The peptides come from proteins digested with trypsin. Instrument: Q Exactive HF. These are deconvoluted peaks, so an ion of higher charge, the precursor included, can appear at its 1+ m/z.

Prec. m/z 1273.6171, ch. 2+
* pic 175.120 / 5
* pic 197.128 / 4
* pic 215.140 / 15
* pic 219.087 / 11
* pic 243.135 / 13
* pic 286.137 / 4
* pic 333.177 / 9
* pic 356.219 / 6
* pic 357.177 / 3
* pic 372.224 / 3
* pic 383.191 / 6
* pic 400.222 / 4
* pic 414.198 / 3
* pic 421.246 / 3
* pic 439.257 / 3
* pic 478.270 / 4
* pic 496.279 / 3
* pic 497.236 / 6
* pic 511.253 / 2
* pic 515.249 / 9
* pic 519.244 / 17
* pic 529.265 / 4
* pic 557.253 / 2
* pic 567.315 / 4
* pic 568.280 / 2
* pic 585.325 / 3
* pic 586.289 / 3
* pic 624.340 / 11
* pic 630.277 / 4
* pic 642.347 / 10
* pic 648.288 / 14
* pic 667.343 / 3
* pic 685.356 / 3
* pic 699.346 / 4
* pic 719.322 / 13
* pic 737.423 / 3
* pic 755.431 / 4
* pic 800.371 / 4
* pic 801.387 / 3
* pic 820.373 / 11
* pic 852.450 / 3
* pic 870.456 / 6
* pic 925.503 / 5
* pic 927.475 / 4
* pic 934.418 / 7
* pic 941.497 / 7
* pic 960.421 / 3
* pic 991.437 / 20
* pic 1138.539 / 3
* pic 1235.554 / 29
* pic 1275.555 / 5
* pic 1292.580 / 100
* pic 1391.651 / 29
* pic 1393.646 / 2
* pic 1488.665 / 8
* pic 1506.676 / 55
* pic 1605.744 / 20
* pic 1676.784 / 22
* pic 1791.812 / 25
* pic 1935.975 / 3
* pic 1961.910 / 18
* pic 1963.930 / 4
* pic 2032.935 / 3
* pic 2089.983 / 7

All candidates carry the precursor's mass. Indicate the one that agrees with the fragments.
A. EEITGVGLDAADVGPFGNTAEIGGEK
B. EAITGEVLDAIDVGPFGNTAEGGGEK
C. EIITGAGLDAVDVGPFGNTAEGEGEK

The answer is C. Ion types: b and y; matched: 1 for A, 1 for B and 24 for C.

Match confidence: high
Labelled peaks:
  215.140 a2
  243.135 b2
  333.177 y3
  356.219 b3
  357.177 internal AGLD
  439.257 b4-18
  496.279 b5-18
  519.244 y5
  567.315 b6-18
  585.325 b6
  624.340 b7-18
  630.277 y6-18
  642.347 b7
  648.288 y6
  719.322 y7
  737.423 b8-18
  755.431 b8
  820.373 y8
  852.450 b9-18
  870.456 b9
  934.418 y9
  941.497 b10
  991.437 y10
  1235.554 y12
  1275.555 y13-17
  1292.580 y13
  1391.651 y14
  1488.665 y15-18
  1506.676 y15
  1605.744 y16
  1676.784 y17
  1791.812 y18
  1961.910 y20
  2032.935 y21
  2089.983 y22